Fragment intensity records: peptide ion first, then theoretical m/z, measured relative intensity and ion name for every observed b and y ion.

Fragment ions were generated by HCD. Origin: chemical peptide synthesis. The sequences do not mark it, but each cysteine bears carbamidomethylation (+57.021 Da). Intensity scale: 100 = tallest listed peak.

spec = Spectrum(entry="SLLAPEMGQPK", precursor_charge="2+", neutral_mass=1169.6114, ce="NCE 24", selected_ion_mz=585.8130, msms=[(147.113,1,"y_1"),(201.123,31,"b_2"),(244.166,5,"y_2"),(314.207,48,"b_3"),(372.224,1,"y_3"),(385.245,24,"b_4"),(393.694,41,"y_7^2"),(429.213,9,"y_8^2"),(429.246,2,"y_4"),(482.297,1,"b_5"),(485.755,4,"y_9^2"),(542.297,1,"y_10^2"),(560.286,3,"y_5"),(611.340,1,"b_6"),(689.329,2,"y_6"),(742.380,1,"b_7"),(786.381,100,"y_7"),(799.402,1,"b_8"),(857.419,32,"y_8"),(927.460,1,"b_9"),(970.503,21,"y_9")])

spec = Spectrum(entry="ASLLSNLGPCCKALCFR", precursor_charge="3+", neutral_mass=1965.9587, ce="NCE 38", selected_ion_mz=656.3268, msms=[(159.076,22,"b_2"),(175.119,60,"y_1"),(272.160,14,"b_3"),(322.187,19,"y_2"),(482.218,50,"y_3"),(557.751,22,"y_8^2"),(595.302,46,"y_4"),(606.278,65,"y_9^2"),(634.788,100,"y_10^2"),(666.339,90,"y_5"),(691.331,31,"y_11^2"),(791.868,19,"y_13^2"),(794.434,40,"y_6"),(848.410,7,"y_14^2"),(954.465,68,"y_7"),(1114.495,24,"y_8"),(1211.548,52,"y_9"),(1268.570,68,"y_10")])

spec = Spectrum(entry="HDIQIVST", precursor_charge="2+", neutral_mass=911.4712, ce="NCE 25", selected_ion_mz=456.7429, msms=[(120.066,17,"y_1"),(207.098,45,"y_2"),(247.622,7,"b_4^2"),(253.093,5,"b_2"),(304.164,8,"b_5^2"),(306.166,2,"y_3"),(353.698,7,"b_6^2"),(366.177,6,"b_3"),(397.214,13,"b_7^2"),(419.250,1,"y_4"),(494.236,45,"b_4"),(607.320,100,"b_5"),(706.388,62,"b_6"),(775.420,5,"y_7"),(793.420,8,"b_7")])

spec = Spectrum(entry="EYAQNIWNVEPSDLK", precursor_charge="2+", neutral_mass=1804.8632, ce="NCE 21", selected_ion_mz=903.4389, msms=[(147.113,7,"y_1"),(260.197,11,"y_2"),(293.113,8,"b_2"),(364.150,6,"b_3"),(375.224,3,"y_3"),(462.256,3,"y_4"),(492.209,9,"b_4"),(544.275,1,"y_9^2"),(559.309,100,"y_5"),(606.252,11,"b_5"),(657.838,1,"y_11^2"),(688.351,60,"y_6"),(719.336,37,"b_6"),(721.867,10,"y_12^2"),(757.386,13,"y_13^2"),(787.420,15,"y_7"),(838.918,2,"y_14^2"),(901.463,38,"y_8"),(905.415,10,"b_7"),(1019.458,4,"b_8"),(1087.542,79,"y_9"),(1118.526,15,"b_9"),(1200.626,13,"y_10"),(1247.569,14,"b_10"),(1314.669,17,"y_11"),(1344.622,1,"b_11"),(1431.654,1,"b_12"),(1442.727,3,"y_12"),(1513.765,3,"y_13"),(1546.681,1,"b_13"),(1659.765,1,"b_14")])

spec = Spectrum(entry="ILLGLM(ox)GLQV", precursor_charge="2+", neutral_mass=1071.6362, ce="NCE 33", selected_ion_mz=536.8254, msms=[(118.086,63,"y_1"),(227.175,100,"b_2"),(246.145,28,"y_2"),(397.281,20,"b_4"),(510.365,11,"b_5"),(714.422,63,"b_7")])

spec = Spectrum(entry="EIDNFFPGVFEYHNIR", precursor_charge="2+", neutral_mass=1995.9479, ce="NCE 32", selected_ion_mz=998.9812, msms=[(175.119,2,"y_1"),(243.134,2,"b_2"),(288.203,2,"y_2"),(358.161,2,"b_3"),(402.246,4,"y_3"),(472.204,5,"b_4"),(539.305,5,"y_4"),(567.788,1,"y_9^2"),(616.315,14,"y_10^2"),(619.272,11,"b_5"),(689.849,4,"y_11^2"),(702.368,10,"y_5"),(766.341,1,"b_6"),(831.411,5,"y_6"),(978.479,16,"y_7"),(1077.548,3,"y_8"),(1134.569,9,"y_9"),(1231.622,100,"y_10"),(1378.690,20,"y_11"),(1525.759,4,"y_12"),(1639.802,1,"y_13"),(1754.828,1,"y_14")])

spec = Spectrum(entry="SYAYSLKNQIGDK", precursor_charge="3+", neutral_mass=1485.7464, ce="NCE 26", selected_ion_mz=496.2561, msms=[(147.113,2,"y_1"),(251.103,18,"b_2"),(262.140,1,"y_2"),(319.161,4,"y_3"),(322.140,7,"b_3"),(337.677,1,"y_6^2"),(401.725,2,"y_7^2"),(432.245,2,"y_4"),(458.267,3,"y_8^2"),(464.232,1,"b_8^2"),(485.203,1,"b_4"),(501.783,15,"y_9^2"),(528.261,1,"b_9^2"),(560.304,1,"y_5"),(583.314,26,"y_10^2"),(613.314,1,"b_11^2"),(618.833,100,"y_11^2"),(674.347,4,"y_6"),(700.364,6,"y_12^2"),(802.442,2,"y_7"),(915.526,1,"y_8"),(1002.558,2,"y_9"),(1055.516,1,"b_9"),(1165.621,1,"y_10")])

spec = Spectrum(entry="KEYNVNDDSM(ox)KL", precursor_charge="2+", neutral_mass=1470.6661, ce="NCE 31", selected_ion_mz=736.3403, msms=[(260.197,94,"y_2"),(421.208,76,"b_3"),(494.264,45,"y_4"),(609.291,49,"y_5"),(634.320,66,"b_5"),(838.361,100,"y_7"),(863.389,58,"b_7"),(937.430,54,"y_8"),(978.416,99,"b_8"),(1065.448,54,"b_9"),(1214.536,95,"y_10")])

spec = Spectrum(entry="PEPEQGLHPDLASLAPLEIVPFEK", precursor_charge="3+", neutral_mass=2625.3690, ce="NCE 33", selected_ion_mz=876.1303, msms=[(147.113,7,"y_1"),(227.103,56,"b_2"),(276.155,6,"y_2"),(423.224,6,"y_3"),(453.198,3,"b_4"),(520.277,100,"y_4"),(536.308,22,"y_9^2"),(550.754,3,"b_10^2"),(571.826,5,"y_10^2"),(607.296,7,"b_11^2"),(619.345,14,"y_5"),(642.815,7,"b_12^2"),(686.331,10,"b_13^2"),(732.429,8,"y_6"),(742.873,4,"b_14^2"),(751.362,4,"b_7"),(778.391,8,"b_15^2"),(821.459,3,"y_15^2"),(861.472,16,"y_7"),(888.421,15,"b_8"),(974.556,7,"y_8"),(1071.609,50,"y_9"),(1142.646,11,"y_10"),(1200.644,20,"y_22^2"),(1284.622,3,"b_12"),(1342.762,5,"y_12"),(1555.775,9,"b_15"),(1738.963,4,"y_16")])

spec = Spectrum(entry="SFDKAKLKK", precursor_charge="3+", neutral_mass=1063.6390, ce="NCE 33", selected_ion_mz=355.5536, msms=[(147.113,97,"y_1"),(194.650,2,"y_3^2"),(235.108,31,"b_2"),(275.208,51,"y_2"),(294.216,4,"y_5^2"),(350.135,3,"b_3"),(358.263,36,"y_6^2"),(388.292,38,"y_3"),(415.777,56,"y_7^2"),(489.311,31,"y_8^2"),(516.387,29,"y_4"),(549.267,6,"b_5"),(587.424,100,"y_5"),(677.362,3,"b_6"),(715.519,17,"y_6"),(830.546,13,"y_7")])

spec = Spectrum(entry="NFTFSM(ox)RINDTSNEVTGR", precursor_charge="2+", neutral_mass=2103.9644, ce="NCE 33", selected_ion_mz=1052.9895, msms=[(175.119,26,"y_1"),(232.140,8,"y_2"),(262.119,21,"b_2"),(333.188,11,"y_3"),(363.166,12,"b_3"),(432.257,20,"y_4"),(561.299,5,"y_5"),(675.342,6,"y_6"),(681.342,9,"y_12^2"),(762.374,8,"y_7"),(863.422,100,"y_8"),(900.403,4,"b_7"),(978.449,10,"y_9"),(1013.487,16,"b_8"),(1092.492,17,"y_10"),(1205.576,17,"y_11"),(1242.557,10,"b_10")])

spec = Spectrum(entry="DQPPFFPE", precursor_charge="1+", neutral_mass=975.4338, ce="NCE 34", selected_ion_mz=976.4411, msms=[(148.060,1,"y_1"),(244.093,24,"b_2"),(245.113,15,"y_2"),(341.146,4,"b_3"),(438.198,3,"b_4"),(539.250,1,"y_4"),(585.267,2,"b_5"),(636.303,6,"y_5"),(732.335,16,"b_6"),(733.356,100,"y_6")])